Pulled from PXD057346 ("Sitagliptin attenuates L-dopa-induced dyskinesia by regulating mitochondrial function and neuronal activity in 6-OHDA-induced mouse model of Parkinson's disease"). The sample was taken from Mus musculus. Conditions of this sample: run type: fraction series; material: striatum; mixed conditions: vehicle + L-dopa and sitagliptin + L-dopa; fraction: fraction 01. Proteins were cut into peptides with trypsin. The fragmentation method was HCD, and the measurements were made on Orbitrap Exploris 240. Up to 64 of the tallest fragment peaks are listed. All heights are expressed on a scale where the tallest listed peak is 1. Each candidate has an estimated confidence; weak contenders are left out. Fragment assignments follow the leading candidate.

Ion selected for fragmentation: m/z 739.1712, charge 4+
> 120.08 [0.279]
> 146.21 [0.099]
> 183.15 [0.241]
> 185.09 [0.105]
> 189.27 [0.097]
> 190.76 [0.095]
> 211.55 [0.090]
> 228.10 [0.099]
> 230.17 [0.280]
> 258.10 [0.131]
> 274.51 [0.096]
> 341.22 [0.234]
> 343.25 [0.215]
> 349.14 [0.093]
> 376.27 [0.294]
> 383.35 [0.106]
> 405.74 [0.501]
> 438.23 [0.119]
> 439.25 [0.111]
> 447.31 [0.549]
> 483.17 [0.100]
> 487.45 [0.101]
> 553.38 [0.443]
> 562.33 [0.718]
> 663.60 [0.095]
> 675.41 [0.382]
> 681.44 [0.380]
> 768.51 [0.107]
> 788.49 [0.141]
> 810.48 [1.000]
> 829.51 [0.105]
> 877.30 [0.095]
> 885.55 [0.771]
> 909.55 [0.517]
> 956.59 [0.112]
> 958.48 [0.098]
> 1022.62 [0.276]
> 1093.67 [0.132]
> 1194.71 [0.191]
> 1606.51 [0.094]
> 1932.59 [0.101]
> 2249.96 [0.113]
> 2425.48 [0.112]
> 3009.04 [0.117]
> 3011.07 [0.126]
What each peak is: 120.08 (immonium F), 185.09 (internal PS), 230.17 (cleaved tag), 258.10 (internal QE), 343.25 (b_1), 349.14 (internal SFN), 376.27 (y_1), 439.25 (internal PLLD), 447.31 (y_2), 553.38 (b_3), 562.33 (y_3), 675.41 (y_4), 681.44 (b_4), 788.49 (y_5), 810.48 (b_5), 885.55 (y_6), 909.55 (b_6), 956.59 (y_7), 1022.62 (b_7), 1093.67 (b_8), 1194.71 (b_9)
ID: (tmt)-IPLQEVLATPSLSASFNAPLLDAK(tmt)
Chance of being right: 0.99
Runners-up: none
PTMs: a TMT 6/10/11-plex tag on the N-terminus and a TMT 6/10/11-plex tag on K24
Molecular formula: C130[13C]8H227N29[15N]2O39
Monoisotopic mass: 2952.6942 Da
Mass error: -13.0 ppm
Bonds covered: 15 of 23
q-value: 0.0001
Source protein: Dysferlin (Dysf, Q9ESD7)
Residues: 86-109
Organism: Mus musculus